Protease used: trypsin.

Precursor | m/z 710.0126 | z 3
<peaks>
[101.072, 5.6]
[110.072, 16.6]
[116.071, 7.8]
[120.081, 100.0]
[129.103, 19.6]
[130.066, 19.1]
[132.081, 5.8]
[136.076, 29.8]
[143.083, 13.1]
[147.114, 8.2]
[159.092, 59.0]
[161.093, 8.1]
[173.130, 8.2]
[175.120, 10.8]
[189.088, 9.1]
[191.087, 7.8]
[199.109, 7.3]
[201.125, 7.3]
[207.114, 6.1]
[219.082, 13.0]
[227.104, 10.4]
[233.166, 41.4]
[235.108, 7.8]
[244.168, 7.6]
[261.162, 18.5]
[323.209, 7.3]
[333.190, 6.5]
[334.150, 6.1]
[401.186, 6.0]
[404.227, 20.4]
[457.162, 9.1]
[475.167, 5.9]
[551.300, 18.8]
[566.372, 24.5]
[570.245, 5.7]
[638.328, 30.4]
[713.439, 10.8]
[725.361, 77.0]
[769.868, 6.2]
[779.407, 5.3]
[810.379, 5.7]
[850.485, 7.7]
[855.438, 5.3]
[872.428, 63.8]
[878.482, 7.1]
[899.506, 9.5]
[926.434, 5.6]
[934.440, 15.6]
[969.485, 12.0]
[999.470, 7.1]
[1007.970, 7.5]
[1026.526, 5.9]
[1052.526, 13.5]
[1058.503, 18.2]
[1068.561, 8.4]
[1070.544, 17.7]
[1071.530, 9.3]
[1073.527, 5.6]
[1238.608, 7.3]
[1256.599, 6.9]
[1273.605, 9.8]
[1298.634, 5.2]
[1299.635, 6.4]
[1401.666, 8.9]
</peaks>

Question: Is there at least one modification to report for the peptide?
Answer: None to report.

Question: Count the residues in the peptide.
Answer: 18 residues in total.

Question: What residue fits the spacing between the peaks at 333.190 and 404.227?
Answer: Gap 71.037: alanine (A), residue mass 71.037.

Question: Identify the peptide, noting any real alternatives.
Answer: IFTVEHQNTWFSSFATGR
ID confidence: firm
Could also be: none in contention

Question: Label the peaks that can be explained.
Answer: {"y1": 175.120, "y3": 333.190, "y4": 404.227, "y5": 551.300, "y6": 638.328, "y7": 725.361, "y8": 872.428, "y9": 1058.503, "y11": 1273.605, "y12": 1401.666, "y13^2": 769.868, "y16^2": 934.440, "y17^2": 1007.970, "b2": 261.162, "b7": 855.438, "b8": 969.485, "b9": 1070.544, "b10": 1256.599, "y17-NH3^2": 999.470, "b9-H2O": 1052.526, "b10-H2O": 1238.608, "a2": 233.166, "int. TV-CO": 173.130, "int. TV": 201.125, "int. FS-CO": 207.114, "int. FS": 235.108, "Imm-Q": 101.072, "Imm-H": 110.072, "Imm-F": 120.081, "Imm-W": 159.092}

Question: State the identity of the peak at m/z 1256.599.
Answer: m/z 1256.599 is due to b10, that is, the first 10 residues (IFTVEHQNTW), charge 1+.